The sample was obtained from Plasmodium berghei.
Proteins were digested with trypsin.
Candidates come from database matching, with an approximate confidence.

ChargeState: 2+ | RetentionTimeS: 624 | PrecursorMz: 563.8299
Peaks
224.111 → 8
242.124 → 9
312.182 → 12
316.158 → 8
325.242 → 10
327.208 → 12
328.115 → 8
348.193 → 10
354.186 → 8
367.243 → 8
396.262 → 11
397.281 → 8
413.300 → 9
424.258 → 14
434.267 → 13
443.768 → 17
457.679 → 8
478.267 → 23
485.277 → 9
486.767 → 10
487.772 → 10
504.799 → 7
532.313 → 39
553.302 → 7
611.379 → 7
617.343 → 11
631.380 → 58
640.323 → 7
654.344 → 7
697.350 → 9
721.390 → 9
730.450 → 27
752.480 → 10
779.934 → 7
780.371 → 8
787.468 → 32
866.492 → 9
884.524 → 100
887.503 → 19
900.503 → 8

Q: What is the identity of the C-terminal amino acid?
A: The residue is lysine (K).

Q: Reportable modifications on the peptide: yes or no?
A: Nope.

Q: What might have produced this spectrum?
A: ELPGVVALSNK [very strong]

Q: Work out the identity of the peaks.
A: 348.193 [y3]; 424.258 [internal PGVVA]; 478.267 [b5-H2O]; 532.313 [y5]; 631.380 [y6]; 730.450 [y7]; 787.468 [y8]; 866.492 [b9]; 884.524 [y9]

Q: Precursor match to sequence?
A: The m/z should be 563.8270 in theory, so the error is +5.2 ppm.

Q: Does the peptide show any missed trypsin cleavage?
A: None were missed.

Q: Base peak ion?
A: mz=884.524; ion=y9; description=the last 9 residues (PGVVALSNK), charge 1+

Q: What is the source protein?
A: Phosphoglycerate kinase (PGK, A0A122I5U5), residues 406 to 416.